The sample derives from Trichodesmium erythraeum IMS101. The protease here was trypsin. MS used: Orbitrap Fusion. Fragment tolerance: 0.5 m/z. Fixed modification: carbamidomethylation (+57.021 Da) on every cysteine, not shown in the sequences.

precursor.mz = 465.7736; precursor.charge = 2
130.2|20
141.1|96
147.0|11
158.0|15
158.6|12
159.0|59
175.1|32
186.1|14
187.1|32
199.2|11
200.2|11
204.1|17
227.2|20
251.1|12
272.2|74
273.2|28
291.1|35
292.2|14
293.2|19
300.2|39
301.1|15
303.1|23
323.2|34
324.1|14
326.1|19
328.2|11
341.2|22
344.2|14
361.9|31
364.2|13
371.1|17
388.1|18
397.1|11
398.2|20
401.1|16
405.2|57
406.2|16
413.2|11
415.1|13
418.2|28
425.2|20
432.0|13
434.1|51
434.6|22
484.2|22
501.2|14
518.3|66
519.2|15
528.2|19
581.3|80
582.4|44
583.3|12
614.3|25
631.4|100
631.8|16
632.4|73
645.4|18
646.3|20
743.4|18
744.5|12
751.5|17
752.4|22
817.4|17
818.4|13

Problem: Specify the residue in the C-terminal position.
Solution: K = lysine.

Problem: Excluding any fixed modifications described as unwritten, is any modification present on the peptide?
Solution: Negative.

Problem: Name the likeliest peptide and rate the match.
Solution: LWLLNSGK
Certainty: firm, 99%
Runners-up: nothing close

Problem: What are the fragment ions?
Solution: 631.4 = y6, 272.2 = a2, 518.3 = y5, 159.0 = Imm-W, 405.2 = y4, 300.2 = b2, 291.1 = y3, 187.1 = y2-NH3, 614.3 = y6-NH3, 204.1 = y2, 817.4 = y7, 406.2 = y4 13C, 519.2 = y5 13C, 186.1 = y2-H2O, 501.2 = y5-NH3, 413.2 = b3, 147.0 = y1